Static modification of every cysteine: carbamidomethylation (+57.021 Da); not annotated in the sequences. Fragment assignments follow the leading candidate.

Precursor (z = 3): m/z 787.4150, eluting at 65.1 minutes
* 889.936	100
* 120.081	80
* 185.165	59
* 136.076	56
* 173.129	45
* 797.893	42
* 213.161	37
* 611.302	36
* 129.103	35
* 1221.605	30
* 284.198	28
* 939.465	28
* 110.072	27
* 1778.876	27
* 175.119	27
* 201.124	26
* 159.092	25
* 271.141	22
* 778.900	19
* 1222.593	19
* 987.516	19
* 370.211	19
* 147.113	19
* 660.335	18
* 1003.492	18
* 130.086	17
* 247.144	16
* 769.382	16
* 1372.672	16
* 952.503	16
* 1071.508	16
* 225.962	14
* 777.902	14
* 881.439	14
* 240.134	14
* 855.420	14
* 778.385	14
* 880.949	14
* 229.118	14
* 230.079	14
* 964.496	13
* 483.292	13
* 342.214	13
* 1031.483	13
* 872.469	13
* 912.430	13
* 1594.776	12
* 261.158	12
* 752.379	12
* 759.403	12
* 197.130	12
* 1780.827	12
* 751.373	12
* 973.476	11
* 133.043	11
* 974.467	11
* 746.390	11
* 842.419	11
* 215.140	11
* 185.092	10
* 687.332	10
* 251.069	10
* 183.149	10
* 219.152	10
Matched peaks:
  147.113 y1+
  660.335 y6+
  759.403 y7+
  872.469 y8+
  987.516 y9+
  1221.605 y11+
  611.302 y11++
  1594.776 y14+
  797.893 y14++
  1778.876 y16+
  889.936 y16++
  939.465 y17++
  1003.492 y19++
  213.161 b2+
  284.198 b3+
  483.292 b6+
  129.103 y1-H2O+
  130.086 y1-NH3+
  185.165 a2+
  185.092 int PS
  197.130 int VP
  201.124 int DL-CO
  229.118 int DL
  271.141 int AAGA
  110.072 immonium H
  120.081 immonium F
  136.076 immonium Y
Peptide candidates: {"LVAAGAVPSPFEYADLVSSTTHK": "90%"}
Calculated mass: 2359.2060 Da | Precursor error: +7.3 ppm | Share of listed intensity explained: 59% | Bonds covered: 12 of 22 | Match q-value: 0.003 | Observed mass: 2359.223 Da | Order not shown by the fragments: L1-V2, G5-A6, P8-S9, P10-E12, Y13-A14, S18-H22

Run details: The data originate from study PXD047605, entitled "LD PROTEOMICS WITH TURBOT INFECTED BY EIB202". Biological source: Scophthalmus maximus. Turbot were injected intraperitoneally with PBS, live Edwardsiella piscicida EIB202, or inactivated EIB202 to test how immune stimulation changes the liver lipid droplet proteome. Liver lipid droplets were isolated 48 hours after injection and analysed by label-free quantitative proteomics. Sample details: material: liver lipid droplets; time: 48 hours post-injection; treatment: PBS injection (control). The enzyme used for digestion was trypsin. Fragmentation: HCD; instrument: Q Exactive HF.